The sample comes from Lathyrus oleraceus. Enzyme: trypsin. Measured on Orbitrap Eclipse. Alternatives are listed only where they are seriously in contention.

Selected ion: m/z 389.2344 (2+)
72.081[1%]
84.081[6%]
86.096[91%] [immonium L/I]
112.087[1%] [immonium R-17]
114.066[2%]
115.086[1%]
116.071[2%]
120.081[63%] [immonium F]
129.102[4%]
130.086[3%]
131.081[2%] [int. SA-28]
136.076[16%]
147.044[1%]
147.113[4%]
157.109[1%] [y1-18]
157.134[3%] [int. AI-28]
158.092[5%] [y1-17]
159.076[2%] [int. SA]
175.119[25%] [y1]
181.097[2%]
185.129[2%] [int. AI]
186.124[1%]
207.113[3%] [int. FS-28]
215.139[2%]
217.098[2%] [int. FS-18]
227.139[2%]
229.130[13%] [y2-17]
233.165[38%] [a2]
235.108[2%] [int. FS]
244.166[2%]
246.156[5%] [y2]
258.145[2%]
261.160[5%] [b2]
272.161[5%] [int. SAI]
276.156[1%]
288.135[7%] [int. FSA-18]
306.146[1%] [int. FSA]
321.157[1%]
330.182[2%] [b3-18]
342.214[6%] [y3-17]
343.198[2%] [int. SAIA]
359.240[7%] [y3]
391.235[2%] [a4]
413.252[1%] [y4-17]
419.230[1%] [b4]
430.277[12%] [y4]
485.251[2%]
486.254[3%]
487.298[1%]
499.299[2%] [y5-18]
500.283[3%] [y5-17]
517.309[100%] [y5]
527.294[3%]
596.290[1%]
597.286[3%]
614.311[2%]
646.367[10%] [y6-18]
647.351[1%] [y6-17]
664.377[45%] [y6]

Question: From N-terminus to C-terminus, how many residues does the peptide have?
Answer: It has 7 residues.

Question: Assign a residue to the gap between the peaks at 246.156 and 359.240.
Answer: Difference 113.084, in line with leucine or isoleucine (L/I) (residue mass 113.084).

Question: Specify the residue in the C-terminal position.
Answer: Arginine [R].

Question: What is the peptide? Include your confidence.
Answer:
1. IFSAIAR (confidence 99%)

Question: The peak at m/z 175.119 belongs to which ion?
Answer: What appears at m/z 175.119 is y1, namely the last residue (R), charge 1+.

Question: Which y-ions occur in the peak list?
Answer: y1, y2, y3, y4, y5 and y6.